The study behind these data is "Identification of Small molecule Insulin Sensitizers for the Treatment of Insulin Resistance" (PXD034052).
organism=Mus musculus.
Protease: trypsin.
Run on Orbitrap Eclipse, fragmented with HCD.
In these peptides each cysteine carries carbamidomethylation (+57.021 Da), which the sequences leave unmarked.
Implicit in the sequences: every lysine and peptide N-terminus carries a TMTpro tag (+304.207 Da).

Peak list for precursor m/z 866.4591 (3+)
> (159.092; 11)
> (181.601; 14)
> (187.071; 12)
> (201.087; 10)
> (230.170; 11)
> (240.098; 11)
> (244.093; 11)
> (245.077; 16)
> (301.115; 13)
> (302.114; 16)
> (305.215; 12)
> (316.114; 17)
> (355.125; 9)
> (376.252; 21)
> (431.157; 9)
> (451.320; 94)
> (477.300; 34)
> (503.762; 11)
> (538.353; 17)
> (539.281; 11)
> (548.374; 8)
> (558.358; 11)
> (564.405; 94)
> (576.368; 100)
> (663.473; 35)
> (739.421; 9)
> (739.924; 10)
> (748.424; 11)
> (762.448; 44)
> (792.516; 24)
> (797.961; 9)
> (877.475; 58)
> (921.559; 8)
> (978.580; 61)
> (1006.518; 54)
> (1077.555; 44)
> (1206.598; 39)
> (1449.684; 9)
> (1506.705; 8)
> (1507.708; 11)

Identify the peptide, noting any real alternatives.
- ATVWDEAEQDGIGEEVLK - 0.99

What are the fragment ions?
451.320 is y1 | 564.405 is y2 | 663.473 is y3 | 792.516 is y4 | 921.559 is y5 | 978.580 is y6 | 376.252 is b1 | 477.300 is b2 | 576.368 is b3 | 762.448 is b4 | 877.475 is b5 | 1006.518 is b6 | 1077.555 is b7 | 1206.598 is b8 | 1449.684 is b10 | 1506.705 is b11 | 558.358 is b3-H2O | 548.374 is a3 | 187.071 is int(GE) | 201.087 is int(EA) | 244.093 is int(QD) | 245.077 is int(DE) | 301.115 is int(QDG) | 302.114 is int(WD) | 316.114 is int(DEA) | 431.157 is int(WDE) | 159.092 is imm. W | 305.215 is intact tag | 1507.708 is b11+i

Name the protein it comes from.
26S proteasome regulatory subunit 6A (Psmc3, O88685), residues 21 to 38.